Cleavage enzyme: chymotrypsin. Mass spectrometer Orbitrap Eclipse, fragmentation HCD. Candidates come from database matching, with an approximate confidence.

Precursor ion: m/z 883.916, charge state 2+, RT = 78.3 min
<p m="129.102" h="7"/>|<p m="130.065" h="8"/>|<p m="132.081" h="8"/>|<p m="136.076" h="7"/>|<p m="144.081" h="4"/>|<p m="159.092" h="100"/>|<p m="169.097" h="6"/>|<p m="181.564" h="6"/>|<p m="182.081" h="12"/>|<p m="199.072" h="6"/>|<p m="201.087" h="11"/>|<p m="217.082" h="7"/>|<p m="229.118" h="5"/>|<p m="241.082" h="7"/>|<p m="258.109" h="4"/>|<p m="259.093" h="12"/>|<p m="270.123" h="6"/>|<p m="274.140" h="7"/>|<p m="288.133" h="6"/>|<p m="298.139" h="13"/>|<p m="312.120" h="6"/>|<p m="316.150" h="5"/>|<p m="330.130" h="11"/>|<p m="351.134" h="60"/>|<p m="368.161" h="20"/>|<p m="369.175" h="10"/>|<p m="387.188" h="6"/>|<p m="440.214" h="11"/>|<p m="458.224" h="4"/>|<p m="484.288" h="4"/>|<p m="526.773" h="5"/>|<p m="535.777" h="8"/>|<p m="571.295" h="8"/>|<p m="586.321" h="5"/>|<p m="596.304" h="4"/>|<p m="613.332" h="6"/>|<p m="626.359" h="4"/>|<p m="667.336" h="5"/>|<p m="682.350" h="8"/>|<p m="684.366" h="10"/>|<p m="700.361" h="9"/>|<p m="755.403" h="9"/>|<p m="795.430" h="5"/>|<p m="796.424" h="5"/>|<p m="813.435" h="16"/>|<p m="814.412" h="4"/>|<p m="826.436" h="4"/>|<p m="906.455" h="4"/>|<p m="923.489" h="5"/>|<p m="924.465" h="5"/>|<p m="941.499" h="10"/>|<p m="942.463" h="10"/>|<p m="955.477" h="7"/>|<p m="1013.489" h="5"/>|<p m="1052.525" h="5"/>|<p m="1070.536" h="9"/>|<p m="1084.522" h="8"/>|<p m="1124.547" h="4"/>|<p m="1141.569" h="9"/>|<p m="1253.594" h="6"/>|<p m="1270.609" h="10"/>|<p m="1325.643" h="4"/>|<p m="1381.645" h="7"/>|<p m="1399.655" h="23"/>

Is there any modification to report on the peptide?
Negative.

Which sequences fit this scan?
ESVAAKNLQEAEEWY
ID confidence: 0.99
Alternative assignments: none found

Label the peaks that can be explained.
[(136.076, "immonium Y"), (159.092, "immonium W"), (182.081, "y1"), (199.072, "b2-18"), (201.087, "internal-EA"), (217.082, "b2"), (241.082, "internal-EE-18"), (258.109, "internal-QE"), (259.093, "internal-EE"), (298.139, "b3-18"), (312.120, "internal-EAE-18"), (316.150, "b3"), (330.130, "internal-EAE"), (368.161, "y2"), (369.175, "b4-18"), (387.188, "b4"), (440.214, "b5-18"), (458.224, "b5"), (484.288, "internal-KNLQ"), (526.773, "b10-18^2+"), (535.777, "b10^2+"), (571.295, "b11^2+"), (586.321, "b6"), (682.350, "b7-18"), (700.361, "b7"), (795.430, "b8-18"), (796.424, "b8-17"), (813.435, "b8"), (923.489, "b9-18"), (924.465, "b9-17"), (941.499, "b9"), (1052.525, "b10-18"), (1070.536, "b10"), (1124.547, "b11-17"), (1141.569, "b11"), (1253.594, "b12-17"), (1270.609, "b12"), (1381.645, "b13-18"), (1399.655, "b13")]

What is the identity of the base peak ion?
That's immonium W at m/z 159.092, in other words the immonium ion of tryptophan.